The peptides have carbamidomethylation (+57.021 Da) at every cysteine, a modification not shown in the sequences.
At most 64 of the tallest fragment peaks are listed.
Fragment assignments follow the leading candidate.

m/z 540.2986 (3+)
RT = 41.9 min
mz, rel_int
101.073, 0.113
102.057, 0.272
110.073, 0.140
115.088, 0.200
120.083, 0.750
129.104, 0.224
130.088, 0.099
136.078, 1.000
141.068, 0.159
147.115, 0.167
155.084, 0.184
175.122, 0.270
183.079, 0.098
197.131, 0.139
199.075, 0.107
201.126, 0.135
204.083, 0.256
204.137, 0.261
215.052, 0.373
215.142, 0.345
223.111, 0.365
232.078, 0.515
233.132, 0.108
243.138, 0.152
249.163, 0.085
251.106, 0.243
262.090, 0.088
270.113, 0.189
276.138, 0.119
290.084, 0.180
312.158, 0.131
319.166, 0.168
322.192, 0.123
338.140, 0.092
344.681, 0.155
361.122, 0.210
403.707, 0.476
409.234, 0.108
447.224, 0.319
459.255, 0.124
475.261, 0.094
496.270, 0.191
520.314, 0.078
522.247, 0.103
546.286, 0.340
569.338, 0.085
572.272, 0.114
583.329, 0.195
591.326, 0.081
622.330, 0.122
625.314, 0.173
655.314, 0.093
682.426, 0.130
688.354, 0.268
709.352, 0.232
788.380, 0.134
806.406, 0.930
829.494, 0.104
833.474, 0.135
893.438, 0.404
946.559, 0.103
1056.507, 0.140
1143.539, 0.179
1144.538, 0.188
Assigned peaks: 147.115 y1, 591.326 y5, 833.474 y7, 946.559 y8, 130.088 y1-NH3, 183.079 b2-NH3, 655.314 b7-H2O, 101.073 a1, 110.073 imm. H
Proposed sequence: QAEGSSIIELAHHVK [high]
Mods: none
Mass error: +16.3 ppm
Intensity explained: 7%
Bond coverage: 4 of 14
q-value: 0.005
Protein: ATP-dependent RecD2 DNA helicase (recD2, A0A1D2LFR3)
Stretches of unproven order: Q1-I7, E9-L10, A11-V14

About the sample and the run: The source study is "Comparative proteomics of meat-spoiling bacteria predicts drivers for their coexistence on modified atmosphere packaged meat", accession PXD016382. Sample conditions: material: bacterial cells; medium: meat simulation medium; time: exponential growth phase. Proteins were proteolysed with trypsin. The peptide ions were fragmented by HCD; the mass spectrometer was Q Exactive HF-X.